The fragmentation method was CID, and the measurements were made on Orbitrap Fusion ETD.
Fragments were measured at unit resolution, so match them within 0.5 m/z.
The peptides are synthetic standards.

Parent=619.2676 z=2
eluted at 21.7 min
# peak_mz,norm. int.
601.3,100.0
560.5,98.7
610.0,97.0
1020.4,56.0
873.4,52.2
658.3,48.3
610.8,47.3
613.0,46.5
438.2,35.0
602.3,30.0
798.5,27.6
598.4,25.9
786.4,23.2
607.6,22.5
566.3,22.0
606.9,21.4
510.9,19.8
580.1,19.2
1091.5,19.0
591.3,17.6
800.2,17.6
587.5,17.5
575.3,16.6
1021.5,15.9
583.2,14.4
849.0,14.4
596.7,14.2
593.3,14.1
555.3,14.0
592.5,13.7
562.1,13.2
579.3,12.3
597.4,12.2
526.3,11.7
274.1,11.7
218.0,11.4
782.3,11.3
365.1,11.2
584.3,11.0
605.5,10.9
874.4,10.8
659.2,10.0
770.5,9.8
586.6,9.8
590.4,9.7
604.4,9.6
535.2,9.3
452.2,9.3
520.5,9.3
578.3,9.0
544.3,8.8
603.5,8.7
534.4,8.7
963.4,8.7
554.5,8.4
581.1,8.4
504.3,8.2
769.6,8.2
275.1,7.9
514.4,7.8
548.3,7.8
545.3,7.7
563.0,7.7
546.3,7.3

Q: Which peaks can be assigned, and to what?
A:
218.0  b2
275.1  y2
365.1  b3
438.2  y3
452.2  b4
510.9  y8^2
562.1  b5-18
580.1  b5
581.1  b5 iso1
583.2  y4-18
601.3  y4
602.3  y4 iso1
610.0  p-18^2
658.3  y5
659.2  y5 iso1
782.3  b7-18
786.4  y6
800.2  b7
873.4  y7
874.4  y7 iso1
963.4  b8
1020.4  y8
1021.5  y8 iso1
1091.5  b9

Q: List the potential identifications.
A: GC[+57.0215]FSQGYYQK
Match probability: 0.99

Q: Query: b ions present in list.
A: b2, b3, b4, b5, b7, b8 and b9.

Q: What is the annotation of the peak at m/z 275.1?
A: At m/z 275.1 the ion is y2, which denotes the last 2 residues (QK), charge 1+.

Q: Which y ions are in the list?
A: y2, y3, y4, y5, y6, y7 and y8.